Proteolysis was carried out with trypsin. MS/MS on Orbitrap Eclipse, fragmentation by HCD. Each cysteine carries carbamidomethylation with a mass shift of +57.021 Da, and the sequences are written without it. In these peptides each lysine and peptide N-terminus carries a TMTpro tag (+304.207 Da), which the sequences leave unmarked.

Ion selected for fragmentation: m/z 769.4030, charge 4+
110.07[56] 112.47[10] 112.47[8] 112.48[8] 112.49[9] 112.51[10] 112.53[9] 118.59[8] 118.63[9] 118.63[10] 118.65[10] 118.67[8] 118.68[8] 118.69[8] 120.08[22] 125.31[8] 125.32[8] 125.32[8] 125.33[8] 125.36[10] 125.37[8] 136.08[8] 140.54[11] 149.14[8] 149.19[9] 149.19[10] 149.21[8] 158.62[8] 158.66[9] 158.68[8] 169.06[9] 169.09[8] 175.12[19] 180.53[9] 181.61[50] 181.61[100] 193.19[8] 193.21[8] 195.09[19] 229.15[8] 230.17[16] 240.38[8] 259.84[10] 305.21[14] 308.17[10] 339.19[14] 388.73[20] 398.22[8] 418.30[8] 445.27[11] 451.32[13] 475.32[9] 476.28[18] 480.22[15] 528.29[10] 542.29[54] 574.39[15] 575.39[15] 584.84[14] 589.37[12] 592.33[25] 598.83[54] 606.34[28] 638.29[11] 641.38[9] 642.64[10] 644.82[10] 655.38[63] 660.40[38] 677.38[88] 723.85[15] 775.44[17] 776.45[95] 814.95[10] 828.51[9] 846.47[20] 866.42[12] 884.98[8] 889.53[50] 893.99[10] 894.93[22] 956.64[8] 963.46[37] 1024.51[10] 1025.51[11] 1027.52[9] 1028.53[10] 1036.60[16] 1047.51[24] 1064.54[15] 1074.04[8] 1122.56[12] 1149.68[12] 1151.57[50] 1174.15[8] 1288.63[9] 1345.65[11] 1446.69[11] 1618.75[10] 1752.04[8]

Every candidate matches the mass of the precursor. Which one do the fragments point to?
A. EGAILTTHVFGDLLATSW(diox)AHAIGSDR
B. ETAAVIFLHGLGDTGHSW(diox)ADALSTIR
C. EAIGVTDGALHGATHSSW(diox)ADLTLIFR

B, namely ETAAVIFLHGLGDTGHSW(diox)ADALSTIR. b and y ions matched in the spectrum: 2 for A, 26 for B and 1 for C.

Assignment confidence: strong
Assigned peaks: imm(H) (110.07) | imm(F) (120.08) | y1 (175.12) | internal-HG (195.09) | intact tag (305.21) | internal-LHG (308.17) | internal-FLH (398.22) | y4 (476.28) | y5 (589.37) | b3 (606.34) | y18 3+ (642.64) | y11 2+ (644.82) | y6 (660.40) | b4 (677.38) | y13 2+ (723.85) | y7 (775.44) | b5 (776.45) | b13 2+ (814.95) | y8 (846.47) | y16 2+ (866.42) | b15-H2O 2+ (884.98) | b6 (889.53) | b15 2+ (893.99) | y17 2+ (894.93) | y18 2+ (963.46) | b7 (1036.60) | y9-NH3 (1047.51) | y9 (1064.54) | b8 (1149.68) | y10 (1151.57) | y11 (1288.63) | y12 (1345.65) | y13 (1446.69) | y15 (1618.75)